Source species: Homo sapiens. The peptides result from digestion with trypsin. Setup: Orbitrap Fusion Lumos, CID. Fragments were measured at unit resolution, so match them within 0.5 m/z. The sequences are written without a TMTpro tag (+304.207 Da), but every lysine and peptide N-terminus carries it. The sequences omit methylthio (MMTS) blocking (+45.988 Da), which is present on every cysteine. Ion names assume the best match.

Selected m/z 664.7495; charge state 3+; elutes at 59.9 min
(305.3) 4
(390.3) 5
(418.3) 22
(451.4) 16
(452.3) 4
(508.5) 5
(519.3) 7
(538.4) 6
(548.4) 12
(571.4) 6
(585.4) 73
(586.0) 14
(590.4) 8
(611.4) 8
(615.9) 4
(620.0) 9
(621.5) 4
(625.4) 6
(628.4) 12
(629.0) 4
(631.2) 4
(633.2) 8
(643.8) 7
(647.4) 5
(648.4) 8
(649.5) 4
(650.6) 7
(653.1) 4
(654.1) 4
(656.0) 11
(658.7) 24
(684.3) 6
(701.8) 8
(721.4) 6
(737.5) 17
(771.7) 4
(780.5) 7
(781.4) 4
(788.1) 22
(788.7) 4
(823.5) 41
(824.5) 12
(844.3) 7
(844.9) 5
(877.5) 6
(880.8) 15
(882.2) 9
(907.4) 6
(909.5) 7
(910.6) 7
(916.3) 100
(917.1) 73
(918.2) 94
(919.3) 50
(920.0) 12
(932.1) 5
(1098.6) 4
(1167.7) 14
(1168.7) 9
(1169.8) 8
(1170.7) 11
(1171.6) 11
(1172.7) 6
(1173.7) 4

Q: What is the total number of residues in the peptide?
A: It has 10 residues.

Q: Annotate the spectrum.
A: {"y1": 451.4, "y2": 538.4, "y3": 625.4, "y5": 823.5, "y6++": 628.4, "y7++": 701.8, "y9++": 788.1, "b1": 418.3, "b2": 519.3, "b3": 590.4, "b5++": 585.4, "b9++": 771.7, "a1": 390.3, "b4 or y8++": 737.5, "y1 iso1": 452.3, "y5 iso1": 824.5}

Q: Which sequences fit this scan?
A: LTAFKPTSSK - 0.99